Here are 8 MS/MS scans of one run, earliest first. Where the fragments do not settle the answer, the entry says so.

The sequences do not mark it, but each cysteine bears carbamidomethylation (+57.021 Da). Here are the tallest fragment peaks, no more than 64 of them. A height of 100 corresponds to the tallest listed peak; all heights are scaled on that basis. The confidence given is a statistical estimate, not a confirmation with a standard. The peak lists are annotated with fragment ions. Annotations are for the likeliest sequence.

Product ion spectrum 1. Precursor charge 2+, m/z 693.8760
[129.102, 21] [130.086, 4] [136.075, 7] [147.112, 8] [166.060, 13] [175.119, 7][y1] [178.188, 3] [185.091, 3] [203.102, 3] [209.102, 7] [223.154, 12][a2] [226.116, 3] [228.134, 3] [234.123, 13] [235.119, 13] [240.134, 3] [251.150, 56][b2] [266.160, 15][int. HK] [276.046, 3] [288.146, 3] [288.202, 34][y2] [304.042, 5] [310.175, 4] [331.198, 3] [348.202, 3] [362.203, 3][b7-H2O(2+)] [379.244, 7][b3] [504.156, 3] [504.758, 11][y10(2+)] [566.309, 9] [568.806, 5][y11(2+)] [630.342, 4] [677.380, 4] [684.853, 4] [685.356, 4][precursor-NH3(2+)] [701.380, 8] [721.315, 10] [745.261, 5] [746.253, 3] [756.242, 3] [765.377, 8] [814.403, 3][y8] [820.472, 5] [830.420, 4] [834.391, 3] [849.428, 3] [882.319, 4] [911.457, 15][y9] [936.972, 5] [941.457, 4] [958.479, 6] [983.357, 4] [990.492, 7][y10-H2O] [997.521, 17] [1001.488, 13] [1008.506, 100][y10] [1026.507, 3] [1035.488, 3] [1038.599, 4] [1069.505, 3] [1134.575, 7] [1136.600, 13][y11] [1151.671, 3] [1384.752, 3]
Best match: LHKPPAD[-18.0106]SGVDLR
How sure: possible
Not ruled out: LHKPPADSGVD[-18.0106]LR - unlikely; LHKPPADS[-18.0106]GVDLR - unlikely
From protein: Monocarboxylate transporter 4 (SLC16A3, O15427) | Protein positions: 429-441 | Species: Homo sapiens | Observed mass: 1385.737 Da

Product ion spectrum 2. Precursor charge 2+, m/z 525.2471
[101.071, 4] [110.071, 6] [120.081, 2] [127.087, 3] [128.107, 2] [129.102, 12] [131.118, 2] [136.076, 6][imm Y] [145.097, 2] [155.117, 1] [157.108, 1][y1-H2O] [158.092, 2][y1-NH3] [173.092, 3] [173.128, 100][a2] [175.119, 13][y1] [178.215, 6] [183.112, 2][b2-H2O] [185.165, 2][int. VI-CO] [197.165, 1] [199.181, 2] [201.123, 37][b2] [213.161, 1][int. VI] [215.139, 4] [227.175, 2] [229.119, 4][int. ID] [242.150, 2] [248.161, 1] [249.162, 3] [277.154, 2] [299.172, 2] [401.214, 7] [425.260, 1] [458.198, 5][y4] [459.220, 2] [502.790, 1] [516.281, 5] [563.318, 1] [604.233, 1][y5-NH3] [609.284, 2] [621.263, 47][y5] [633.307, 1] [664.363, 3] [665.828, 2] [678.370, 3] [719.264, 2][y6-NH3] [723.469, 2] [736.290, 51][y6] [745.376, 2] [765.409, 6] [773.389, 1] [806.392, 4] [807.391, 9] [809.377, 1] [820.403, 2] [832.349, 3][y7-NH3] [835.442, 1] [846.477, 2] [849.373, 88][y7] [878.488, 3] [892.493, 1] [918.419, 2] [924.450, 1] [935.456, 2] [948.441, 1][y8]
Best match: TVIDYN[-17.0265]GER
How sure: likely
Observed mass: 1048.480 Da

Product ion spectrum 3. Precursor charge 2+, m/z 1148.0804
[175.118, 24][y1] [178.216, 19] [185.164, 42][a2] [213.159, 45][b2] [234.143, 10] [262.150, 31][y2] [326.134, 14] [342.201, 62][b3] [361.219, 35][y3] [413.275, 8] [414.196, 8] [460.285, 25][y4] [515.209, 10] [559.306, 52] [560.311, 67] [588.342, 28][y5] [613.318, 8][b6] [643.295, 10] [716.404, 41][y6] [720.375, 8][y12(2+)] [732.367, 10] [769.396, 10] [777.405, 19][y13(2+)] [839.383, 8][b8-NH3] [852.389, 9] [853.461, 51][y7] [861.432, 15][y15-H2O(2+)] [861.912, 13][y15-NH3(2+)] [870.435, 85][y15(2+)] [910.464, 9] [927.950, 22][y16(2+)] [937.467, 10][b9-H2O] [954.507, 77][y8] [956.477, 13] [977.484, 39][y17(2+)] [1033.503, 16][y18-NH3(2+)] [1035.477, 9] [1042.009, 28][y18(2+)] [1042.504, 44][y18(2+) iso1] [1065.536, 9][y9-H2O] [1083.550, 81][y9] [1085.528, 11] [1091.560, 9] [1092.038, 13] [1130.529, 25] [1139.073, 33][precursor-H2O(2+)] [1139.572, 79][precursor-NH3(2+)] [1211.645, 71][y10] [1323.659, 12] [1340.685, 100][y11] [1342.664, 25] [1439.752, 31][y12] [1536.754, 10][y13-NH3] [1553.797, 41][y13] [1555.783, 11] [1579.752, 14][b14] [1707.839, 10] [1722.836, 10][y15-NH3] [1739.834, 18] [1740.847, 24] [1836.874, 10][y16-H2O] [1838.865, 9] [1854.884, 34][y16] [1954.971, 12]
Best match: LVEVN[+0.9840]GENVEKETHQQVVSR
How sure: confident
Chemical formula: C96H159N29O36 | Bond coverage: 18 of 19 | From protein: Na(+)/H(+) exchange regulatory cofactor NHE-RF1 (NHERF1, O14745) | Protein positions: 59-78 | Species: Homo sapiens | Observed mass: 2294.146 Da

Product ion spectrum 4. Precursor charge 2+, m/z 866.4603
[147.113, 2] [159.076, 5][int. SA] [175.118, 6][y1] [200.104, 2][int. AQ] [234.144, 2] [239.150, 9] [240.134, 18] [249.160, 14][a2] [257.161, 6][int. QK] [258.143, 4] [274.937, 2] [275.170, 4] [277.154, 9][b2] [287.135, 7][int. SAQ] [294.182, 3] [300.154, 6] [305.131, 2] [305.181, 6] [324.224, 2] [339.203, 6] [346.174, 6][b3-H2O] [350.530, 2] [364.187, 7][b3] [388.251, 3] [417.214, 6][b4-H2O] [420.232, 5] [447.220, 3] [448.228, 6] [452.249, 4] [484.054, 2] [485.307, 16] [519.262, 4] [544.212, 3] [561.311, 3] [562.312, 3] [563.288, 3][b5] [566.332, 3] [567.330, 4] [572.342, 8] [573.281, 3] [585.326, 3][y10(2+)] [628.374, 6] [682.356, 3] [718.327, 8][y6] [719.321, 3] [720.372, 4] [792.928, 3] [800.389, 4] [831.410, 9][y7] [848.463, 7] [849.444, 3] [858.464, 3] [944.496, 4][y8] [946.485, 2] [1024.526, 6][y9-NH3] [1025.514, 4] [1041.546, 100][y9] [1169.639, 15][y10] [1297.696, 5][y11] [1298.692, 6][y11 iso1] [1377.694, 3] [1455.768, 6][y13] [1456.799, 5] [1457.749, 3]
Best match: YLSAQKPLLND[-18.0106]GQFR
How sure: probable
Chemical formula: C79H122N22O22 | Bond coverage: 9 of 14 | From protein: Carnitine O-palmitoyltransferase 2, mitochondrial (CPT2, P23786) | Protein positions: 64-78 | Species: Homo sapiens | Observed mass: 1730.906 Da

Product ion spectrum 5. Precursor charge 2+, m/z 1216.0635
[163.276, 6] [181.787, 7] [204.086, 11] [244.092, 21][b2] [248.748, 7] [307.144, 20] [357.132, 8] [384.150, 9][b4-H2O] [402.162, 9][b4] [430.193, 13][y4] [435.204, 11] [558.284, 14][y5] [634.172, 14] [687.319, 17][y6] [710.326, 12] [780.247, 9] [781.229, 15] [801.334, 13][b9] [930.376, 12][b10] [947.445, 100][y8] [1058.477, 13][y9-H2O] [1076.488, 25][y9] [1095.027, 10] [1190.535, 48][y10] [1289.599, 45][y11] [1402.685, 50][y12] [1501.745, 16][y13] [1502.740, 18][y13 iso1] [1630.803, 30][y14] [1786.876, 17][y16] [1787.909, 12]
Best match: NETGGGEGVEVLVNEPYEKD[-18.0106]GEK
How sure: likely
Not ruled out: NETGGGEGVEVLVNEPYEKDGE[-18.0106]K - unlikely
From protein: Phosphatidylinositol transfer protein alpha isoform (PITPNA, Q00169) | Protein positions: 32-54 | Species: Homo sapiens | Observed mass: 2430.112 Da

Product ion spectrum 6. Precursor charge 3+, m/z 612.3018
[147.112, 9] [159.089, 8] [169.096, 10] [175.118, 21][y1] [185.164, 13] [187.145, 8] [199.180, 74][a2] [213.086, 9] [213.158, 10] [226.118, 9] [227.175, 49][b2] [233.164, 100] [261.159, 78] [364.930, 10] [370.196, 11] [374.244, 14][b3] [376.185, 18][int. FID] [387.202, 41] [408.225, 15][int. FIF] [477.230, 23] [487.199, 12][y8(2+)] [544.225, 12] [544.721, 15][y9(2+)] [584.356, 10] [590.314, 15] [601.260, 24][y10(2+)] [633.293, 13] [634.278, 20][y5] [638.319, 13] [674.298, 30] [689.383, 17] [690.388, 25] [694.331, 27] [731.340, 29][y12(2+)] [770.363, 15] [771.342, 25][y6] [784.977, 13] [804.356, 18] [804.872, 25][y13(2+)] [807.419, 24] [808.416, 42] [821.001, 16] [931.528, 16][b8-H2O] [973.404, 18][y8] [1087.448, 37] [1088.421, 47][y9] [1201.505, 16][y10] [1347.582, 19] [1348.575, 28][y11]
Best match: ILFIFIDSDHTDN[+0.9840]QR
How sure: possible
Not ruled out: ILFIFIDSDHTDNQ[+0.9840]R - possible
From protein: Protein disulfide-isomerase (P4HB, P07237) | Protein positions: 286-300 | Species: Homo sapiens | Observed mass: 1833.884 Da

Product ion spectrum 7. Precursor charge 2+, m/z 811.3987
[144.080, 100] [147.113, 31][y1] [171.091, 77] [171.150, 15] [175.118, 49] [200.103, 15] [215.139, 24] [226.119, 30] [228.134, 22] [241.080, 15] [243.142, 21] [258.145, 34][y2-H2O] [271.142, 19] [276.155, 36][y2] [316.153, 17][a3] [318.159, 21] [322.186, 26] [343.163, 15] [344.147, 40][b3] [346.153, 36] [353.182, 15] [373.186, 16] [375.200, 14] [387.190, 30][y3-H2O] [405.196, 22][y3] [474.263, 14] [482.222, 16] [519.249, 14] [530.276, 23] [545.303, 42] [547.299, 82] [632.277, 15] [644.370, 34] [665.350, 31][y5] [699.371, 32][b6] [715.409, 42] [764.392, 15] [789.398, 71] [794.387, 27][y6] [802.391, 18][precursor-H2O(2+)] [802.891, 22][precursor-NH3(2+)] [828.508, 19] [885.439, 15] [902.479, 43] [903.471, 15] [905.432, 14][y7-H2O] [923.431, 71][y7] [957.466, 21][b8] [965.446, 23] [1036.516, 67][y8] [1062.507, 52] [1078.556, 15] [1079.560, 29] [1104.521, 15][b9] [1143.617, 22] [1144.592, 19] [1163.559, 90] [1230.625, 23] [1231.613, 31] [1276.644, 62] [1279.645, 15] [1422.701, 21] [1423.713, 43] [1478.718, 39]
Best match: [+27.9949]-TDVNKIEEFLEEK
How sure: likely
Not ruled out: T[+27.9949]DVNKIEEFLEEK - unlikely
From protein: Chloride intracellular channel protein 6 (CLIC6, Q96NY7) | Protein positions: 538-550 | Species: Homo sapiens | Observed mass: 1620.783 Da

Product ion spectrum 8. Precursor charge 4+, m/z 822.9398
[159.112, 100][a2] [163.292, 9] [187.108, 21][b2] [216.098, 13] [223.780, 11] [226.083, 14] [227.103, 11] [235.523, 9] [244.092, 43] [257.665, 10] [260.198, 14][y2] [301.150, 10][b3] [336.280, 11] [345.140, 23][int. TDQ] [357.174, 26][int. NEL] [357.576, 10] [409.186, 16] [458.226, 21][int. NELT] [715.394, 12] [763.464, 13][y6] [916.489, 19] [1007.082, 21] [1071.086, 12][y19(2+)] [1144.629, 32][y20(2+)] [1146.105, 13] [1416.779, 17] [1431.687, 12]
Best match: SVNELTDQIFEGPLKAEPLKDEAYVQILK isolated at M+1
How sure: possible
Observed mass: 3287.730 Da (M+1 peak)

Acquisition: Species of origin: Homo sapiens. Experimental condition: material: retinal pigment epithelium, organelle-enriched fraction; clinical group: early AMD (Minnesota Grading System stage 2). Proteins were proteolysed with trypsin. Data were collected on Orbitrap Fusion Lumos.